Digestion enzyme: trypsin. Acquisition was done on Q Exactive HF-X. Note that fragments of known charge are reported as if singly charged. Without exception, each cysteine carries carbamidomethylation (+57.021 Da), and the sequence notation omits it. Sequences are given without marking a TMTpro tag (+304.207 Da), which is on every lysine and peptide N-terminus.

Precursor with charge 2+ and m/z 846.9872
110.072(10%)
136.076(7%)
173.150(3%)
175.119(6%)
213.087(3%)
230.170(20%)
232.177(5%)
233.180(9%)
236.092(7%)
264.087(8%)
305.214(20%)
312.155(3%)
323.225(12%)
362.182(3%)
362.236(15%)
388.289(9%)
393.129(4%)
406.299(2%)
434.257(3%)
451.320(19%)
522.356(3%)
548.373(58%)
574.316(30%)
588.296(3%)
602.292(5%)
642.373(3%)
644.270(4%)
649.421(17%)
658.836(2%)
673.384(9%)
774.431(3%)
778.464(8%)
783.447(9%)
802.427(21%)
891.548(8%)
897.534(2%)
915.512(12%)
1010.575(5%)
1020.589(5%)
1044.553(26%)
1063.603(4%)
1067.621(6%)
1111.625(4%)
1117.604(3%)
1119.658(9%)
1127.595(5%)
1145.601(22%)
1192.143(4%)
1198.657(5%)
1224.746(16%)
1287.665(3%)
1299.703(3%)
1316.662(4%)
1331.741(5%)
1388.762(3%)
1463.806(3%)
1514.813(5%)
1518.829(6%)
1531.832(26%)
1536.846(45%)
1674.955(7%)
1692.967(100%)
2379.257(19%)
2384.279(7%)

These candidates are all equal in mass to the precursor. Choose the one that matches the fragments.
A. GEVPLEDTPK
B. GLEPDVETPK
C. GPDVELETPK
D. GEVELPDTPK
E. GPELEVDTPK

The peptide is GPDVELETPK (C).

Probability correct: 99%
Labelled peaks:
* 451.320 = y1
* 548.373 = y2
* 649.421 = y3
* 778.464 = y4
* 891.548 = y5
* 1020.589 = y6
* 1119.658 = y7
* 1331.741 = y9
* 362.236 = b1
* 574.316 = b3
* 673.384 = b4
* 802.427 = b5
* 915.512 = b6
* 1044.553 = b7
* 1145.601 = b8
* 1127.595 = b8-H2O
* 774.431 = a5
* 1117.604 = a8
* 1692.967 = parent
* 312.155 = internal-PDV
* 305.214 = intact tag